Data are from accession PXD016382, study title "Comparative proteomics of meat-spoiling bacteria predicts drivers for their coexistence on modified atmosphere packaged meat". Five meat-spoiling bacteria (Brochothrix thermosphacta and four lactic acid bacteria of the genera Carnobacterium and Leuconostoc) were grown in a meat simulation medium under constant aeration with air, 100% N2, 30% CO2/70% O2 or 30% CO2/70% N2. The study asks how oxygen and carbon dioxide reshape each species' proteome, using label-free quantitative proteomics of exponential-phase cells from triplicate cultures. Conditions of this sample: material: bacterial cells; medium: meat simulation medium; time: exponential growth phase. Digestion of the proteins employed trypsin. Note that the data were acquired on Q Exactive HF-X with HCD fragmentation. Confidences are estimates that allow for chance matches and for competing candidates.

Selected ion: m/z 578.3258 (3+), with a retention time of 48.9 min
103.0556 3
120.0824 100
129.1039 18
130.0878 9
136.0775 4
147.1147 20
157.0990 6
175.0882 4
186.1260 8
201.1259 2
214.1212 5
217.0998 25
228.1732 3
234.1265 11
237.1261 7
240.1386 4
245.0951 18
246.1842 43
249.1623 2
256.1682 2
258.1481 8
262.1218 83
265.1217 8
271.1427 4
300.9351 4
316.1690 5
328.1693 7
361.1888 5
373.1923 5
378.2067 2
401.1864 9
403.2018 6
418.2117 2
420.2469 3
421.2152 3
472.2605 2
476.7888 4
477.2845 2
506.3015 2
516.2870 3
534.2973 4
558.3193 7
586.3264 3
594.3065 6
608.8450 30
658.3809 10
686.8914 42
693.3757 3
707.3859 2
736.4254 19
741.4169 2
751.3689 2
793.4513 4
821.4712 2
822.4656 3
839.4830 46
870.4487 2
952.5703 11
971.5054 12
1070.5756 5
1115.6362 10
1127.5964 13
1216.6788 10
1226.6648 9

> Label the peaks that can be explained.
  147.11 y1 +K
  246.18 y2 +V
  586.33 y5 +PQD
  839.48 y7 +PR
  420.25 y7++
  952.57 y8 +L
  476.79 y8++
  1115.64 y9 +Y
  558.32 y9++
  1216.68 y10 +T
  608.85 y10++
  658.38 y11++ +V
  686.89 y12++ +G
  736.43 y13++ +V
  793.45 y14++ +N
  262.12 b2 +FN
  361.19 b3 +V
  418.21 b4 +G
  129.10 y1-H2O
  130.09 y1-NH3
  228.17 y2-H2O
  821.47 y7-H2O
  245.10 b2-NH3
  401.19 b4-NH3
  234.13 a2
  157.10 int VG
  186.13 int NV-CO
  201.13 int VT
  214.12 int NV
  237.13 int TY-CO
  240.14 int GVT-H2O
  256.17 int VGV
  258.15 int GVT
  265.12 int TY
  271.14 int NVG
  378.21 int TYL
  421.22 int GVTY
  594.31 int PRPQD
  693.38 int PRPQDV
  120.08 immonium F
  136.08 immonium Y

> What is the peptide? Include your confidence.
FNVGVTYLPRPQDVK
Probability: 99%

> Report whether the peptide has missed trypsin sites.
No missed cleavages.